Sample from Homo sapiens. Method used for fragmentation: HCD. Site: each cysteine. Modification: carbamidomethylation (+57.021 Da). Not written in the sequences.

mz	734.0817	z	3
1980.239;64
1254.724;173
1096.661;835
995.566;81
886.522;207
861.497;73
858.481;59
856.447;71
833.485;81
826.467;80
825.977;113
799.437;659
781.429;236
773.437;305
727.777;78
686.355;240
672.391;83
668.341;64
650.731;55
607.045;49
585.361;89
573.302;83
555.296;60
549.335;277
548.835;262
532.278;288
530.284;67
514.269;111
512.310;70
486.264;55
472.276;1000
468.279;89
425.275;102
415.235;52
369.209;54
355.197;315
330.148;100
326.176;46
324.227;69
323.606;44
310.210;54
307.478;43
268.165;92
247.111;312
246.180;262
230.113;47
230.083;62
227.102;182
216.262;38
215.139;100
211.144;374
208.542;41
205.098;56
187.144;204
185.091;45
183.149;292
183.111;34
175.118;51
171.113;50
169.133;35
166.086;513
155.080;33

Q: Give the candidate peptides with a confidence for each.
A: VM[Oxidation]TIAPGLFGTPLLTSLPEKV - firm, 99%

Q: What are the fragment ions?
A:
| m/z | ion |
|---|---|
| 246.180 | y2 |
| 472.276 | y4 |
| 585.361 | y5 |
| 672.391 | y6 |
| 773.437 | y7 |
| 886.522 | y8 |
| 1096.661 | y10 |
| 548.835 | y10++ |
| 1254.724 | y12 |
| 247.111 | b2 |
| 532.278 | b5 |
| 686.355 | b7 |
| 799.437 | b8 |
| 825.977 | y16-H2O++ |
| 826.467 | y16-NH3++ |
| 861.497 | y17-H2O++ |
| 183.111 | b2-CH4SO |
| 330.148 | b3-H2O |
| 468.279 | b5-CH4SO |
| 514.269 | b5-H2O |
| 668.341 | b7-H2O |
| 781.429 | b8-H2O |
| 155.080 | int. PG |
| 171.113 | int. GL |
| 183.149 | int. PL-CO |
| 187.144 | int. TI-CO |
| 205.098 | int. FG |
| 211.144 | int. PL |
| 215.139 | int. TI |
| 227.102 | int. PE |
| 268.165 | int. PGL |
| 324.227 | int. PLL |
| 355.197 | int. PEK |
| 415.235 | int. PGLF |
| 425.275 | int. TPLL |
| 512.310 | int. PLLTS |
| 573.302 | int. PGLFGT |
| 549.335 | y10++ isotope |

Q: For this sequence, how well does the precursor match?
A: Expected m/z 734.0814; deviation +0.4 ppm.

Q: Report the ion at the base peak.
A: mz=472.276; ion=y4; description=the last 4 residues (PEKV), charge 1+

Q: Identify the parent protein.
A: 3-hydroxyacyl-CoA dehydrogenase type-2 (HSD17B10, Q99714), residues 193 to 213.

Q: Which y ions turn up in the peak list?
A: y2, y4, y5, y6, y7, y8, y10 and y12.